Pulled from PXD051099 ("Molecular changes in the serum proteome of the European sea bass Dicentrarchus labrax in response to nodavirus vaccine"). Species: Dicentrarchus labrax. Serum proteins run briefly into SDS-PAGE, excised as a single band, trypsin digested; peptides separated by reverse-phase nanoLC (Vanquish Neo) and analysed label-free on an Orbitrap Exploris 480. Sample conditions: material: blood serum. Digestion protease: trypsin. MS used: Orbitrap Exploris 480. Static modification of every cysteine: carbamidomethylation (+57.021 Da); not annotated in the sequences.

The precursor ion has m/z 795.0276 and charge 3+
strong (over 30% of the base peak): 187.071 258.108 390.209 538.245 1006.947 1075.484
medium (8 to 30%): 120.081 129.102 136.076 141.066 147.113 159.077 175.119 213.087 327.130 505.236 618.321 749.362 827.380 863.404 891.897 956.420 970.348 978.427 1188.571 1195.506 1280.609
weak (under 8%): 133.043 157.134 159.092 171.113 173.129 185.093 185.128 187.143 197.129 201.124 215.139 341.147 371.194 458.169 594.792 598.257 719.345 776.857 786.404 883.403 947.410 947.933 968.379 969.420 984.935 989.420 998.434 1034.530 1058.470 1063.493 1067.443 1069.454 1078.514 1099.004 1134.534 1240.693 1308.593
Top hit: GEALTEETDVQLPDNMIDGSAR plus a sodium ion in place of a proton (+21.982 Da), site not determined
How sure: 90%
Alternatives: nothing close
Fragment annotation:
  157.134 internal AL-28
  159.077 a2
  175.119 y1
  185.093 internal PD-28
  185.128 internal AL
  187.071 b2
  187.143 internal LT-28
  197.129 internal LT-18
  213.087 internal PD
  215.139 internal LT
  258.108 b3
  327.130 internal PDN
  371.194 b4
  390.209 y4
  458.169 internal PDNM
  505.236 y5
  538.245 y10^2
  594.792 y11^2
  618.321 y6
  749.362 y7
  776.857 y14^2
  827.380 y15^2
  863.404 y8
  891.897 y16^2
  947.410 y17-18^2
  956.420 y17^2
  968.379 b9
  978.427 y9
  998.434 y18-17^2
  1006.947 y18^2
  1063.493 y19^2
  1067.443 b10
  1075.484 y10
  1099.004 y20^2
  1188.571 y11
  1195.506 b11
  1308.593 b12